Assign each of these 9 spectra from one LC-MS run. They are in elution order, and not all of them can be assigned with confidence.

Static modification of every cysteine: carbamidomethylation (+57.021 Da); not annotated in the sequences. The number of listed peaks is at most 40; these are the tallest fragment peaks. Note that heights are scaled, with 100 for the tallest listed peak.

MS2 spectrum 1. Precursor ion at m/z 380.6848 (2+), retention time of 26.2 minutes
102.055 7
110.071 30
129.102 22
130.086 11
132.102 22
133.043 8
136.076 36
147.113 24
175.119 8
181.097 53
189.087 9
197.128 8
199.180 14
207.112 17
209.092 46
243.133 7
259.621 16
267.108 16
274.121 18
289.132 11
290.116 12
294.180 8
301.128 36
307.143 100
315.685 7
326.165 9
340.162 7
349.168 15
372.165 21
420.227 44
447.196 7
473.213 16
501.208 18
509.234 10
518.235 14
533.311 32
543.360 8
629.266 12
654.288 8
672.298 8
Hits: not identified

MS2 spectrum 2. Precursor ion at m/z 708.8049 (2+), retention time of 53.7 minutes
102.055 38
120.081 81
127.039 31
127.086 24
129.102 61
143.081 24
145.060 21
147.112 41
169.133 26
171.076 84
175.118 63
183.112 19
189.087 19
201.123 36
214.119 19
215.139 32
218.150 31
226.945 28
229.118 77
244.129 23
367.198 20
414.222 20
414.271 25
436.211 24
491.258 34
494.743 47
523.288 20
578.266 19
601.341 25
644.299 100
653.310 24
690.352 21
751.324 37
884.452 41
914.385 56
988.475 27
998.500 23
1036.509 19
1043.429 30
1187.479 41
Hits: unknown

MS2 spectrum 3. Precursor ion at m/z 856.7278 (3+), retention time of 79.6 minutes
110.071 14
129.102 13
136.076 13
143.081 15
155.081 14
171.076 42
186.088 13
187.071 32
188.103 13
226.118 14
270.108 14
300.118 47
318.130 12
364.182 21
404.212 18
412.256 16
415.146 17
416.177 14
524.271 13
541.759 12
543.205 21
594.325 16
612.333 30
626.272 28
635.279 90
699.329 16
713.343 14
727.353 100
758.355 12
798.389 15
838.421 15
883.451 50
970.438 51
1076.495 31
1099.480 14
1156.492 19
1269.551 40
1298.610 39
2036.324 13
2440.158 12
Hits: none found

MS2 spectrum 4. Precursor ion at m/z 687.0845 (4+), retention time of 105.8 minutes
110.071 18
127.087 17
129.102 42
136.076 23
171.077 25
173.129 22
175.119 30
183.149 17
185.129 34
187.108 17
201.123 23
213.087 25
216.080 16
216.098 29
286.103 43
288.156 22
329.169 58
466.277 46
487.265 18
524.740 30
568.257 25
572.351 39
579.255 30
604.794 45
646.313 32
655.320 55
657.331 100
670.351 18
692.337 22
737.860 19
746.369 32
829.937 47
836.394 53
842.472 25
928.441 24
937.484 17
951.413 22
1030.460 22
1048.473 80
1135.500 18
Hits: no peptide assigned

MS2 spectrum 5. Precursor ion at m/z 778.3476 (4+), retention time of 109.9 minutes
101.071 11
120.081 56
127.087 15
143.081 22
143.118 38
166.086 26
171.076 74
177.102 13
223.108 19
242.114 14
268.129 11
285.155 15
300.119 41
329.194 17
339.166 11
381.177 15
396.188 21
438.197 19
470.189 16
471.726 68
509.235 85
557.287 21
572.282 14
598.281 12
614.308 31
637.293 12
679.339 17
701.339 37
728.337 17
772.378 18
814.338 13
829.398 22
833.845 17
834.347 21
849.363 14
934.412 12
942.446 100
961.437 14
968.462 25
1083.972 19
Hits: none found

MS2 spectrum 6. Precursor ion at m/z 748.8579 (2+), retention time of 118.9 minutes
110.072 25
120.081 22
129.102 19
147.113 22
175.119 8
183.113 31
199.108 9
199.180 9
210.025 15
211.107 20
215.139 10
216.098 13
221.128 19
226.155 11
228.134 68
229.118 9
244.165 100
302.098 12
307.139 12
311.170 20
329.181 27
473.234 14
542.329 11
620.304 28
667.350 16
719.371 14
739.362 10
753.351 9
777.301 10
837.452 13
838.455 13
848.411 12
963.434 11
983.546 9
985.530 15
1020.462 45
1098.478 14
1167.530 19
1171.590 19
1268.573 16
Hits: no reliable match

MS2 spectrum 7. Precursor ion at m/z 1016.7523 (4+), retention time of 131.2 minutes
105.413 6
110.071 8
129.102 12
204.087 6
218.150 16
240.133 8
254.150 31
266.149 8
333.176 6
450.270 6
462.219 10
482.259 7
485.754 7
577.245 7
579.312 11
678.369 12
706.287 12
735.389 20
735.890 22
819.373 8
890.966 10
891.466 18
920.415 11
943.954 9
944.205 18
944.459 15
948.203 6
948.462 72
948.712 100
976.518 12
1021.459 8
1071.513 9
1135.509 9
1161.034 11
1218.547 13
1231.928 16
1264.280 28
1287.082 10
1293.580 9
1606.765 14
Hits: none found

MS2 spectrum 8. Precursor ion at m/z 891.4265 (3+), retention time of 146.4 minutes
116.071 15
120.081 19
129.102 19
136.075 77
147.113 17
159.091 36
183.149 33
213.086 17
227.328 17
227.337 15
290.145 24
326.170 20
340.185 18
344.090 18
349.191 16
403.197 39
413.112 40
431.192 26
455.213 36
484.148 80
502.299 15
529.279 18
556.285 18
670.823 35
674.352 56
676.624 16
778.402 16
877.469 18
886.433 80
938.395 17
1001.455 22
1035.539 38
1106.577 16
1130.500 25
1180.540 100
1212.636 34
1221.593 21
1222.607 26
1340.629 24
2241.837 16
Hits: unassigned

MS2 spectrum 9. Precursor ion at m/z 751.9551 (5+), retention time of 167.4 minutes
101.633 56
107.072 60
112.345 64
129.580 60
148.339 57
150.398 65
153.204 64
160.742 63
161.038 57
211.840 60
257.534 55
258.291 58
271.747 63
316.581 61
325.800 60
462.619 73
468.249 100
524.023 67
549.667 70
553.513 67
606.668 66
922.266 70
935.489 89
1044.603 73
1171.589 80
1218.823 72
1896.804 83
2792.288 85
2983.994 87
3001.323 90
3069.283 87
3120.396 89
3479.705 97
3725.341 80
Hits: unassigned

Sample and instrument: The origin of the sample is Homo sapiens. The sample: material: brain; extract: sarkosyl-insoluble fraction; clinical group: Parkinson's disease; method: label-free LC-MS/MS, Q Exactive Plus. Proteolysis was carried out with trypsin. Fragmentation mode: HCD.